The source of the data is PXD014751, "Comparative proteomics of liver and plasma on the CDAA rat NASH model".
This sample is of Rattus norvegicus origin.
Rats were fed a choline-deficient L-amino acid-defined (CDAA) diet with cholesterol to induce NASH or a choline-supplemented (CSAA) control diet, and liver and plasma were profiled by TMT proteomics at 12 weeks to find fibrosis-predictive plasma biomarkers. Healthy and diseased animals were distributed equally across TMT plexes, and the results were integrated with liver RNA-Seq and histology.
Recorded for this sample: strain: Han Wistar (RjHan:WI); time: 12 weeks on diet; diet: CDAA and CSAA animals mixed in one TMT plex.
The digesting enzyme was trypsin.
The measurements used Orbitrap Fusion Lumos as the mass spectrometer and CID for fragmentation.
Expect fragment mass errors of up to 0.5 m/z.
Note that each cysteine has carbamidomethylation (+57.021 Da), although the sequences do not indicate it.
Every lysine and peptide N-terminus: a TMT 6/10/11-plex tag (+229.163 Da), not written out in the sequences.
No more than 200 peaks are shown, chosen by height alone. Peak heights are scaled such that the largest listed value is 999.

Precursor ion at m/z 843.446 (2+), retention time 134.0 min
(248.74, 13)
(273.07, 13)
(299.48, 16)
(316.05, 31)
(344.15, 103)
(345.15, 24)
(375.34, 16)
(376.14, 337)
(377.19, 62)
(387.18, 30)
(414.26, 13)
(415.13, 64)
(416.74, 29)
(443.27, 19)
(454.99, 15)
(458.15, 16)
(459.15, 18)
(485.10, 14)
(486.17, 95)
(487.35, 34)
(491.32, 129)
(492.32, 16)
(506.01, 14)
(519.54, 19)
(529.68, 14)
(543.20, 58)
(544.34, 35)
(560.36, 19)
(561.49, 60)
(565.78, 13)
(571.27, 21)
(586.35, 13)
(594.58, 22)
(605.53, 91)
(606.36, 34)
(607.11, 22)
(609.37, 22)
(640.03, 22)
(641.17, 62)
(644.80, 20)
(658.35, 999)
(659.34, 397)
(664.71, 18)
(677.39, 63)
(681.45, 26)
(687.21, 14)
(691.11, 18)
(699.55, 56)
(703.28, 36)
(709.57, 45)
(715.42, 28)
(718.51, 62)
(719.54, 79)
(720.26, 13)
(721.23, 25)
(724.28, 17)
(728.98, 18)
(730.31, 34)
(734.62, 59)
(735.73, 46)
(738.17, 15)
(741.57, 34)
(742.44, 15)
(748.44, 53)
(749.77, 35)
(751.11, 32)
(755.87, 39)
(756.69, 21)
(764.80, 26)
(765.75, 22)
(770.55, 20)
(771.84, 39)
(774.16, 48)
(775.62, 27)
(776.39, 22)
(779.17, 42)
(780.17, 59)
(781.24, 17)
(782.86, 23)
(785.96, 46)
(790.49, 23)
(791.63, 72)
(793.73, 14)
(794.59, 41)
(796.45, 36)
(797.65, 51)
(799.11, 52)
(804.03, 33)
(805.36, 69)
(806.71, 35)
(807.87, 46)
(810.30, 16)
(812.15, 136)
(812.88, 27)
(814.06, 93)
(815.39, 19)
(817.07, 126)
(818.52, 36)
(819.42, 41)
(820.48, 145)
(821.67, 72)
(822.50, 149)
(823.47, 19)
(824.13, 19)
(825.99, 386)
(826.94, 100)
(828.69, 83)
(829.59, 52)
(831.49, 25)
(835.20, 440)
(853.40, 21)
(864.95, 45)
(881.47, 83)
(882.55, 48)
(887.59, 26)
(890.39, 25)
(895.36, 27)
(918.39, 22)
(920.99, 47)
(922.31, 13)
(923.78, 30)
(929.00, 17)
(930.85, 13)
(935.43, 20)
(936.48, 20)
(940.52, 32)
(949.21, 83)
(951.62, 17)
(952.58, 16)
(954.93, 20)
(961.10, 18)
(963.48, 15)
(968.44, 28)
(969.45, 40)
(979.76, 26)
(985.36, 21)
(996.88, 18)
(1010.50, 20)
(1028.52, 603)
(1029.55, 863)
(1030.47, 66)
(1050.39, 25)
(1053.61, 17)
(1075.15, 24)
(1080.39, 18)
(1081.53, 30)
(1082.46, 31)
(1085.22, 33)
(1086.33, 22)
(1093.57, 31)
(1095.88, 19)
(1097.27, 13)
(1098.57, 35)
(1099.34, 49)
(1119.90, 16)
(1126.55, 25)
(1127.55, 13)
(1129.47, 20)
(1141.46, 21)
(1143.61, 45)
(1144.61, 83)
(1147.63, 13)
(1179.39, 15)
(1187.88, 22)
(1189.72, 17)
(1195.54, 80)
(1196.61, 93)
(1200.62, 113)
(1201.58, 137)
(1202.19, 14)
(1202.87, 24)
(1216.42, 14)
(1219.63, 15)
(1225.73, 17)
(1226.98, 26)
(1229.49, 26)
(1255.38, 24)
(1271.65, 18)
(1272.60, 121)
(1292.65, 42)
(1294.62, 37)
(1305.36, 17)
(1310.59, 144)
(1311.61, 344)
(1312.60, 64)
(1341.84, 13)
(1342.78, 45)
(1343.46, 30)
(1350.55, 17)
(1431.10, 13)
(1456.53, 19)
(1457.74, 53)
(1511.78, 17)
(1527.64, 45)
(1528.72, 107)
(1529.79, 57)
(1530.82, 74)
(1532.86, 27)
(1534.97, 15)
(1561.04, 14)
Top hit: NAAGN(deam)FYINDK
Posterior probability: 99%
Other contenders: -
Mods: deamidation on N5
Formula: C70[13C]8H118N16[15N]2O23
Calculated monoisotopic mass: 1684.8826 Da
Explained intensity: 32%
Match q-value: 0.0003
Matched peaks:
mz,ion
344.15,b1
376.14,y1
377.19,y1 13C
387.18,a2
415.13,b2
486.17,b3
487.35,b3 13C
491.32,y2
492.32,y2 13C
543.20,b4
658.35,b5
659.34,b5 13C
718.51,y4
805.36,b6
881.47,y5
882.55,y5 13C
968.44,b7
1010.50,y6-H2O
1028.52,y6
1081.53,b8
1126.55,y7-NH3
1127.55,y7-NH3 13C
1143.61,y7
1195.54,b9
1200.62,y8
1292.65,b10-H2O
1310.59,b10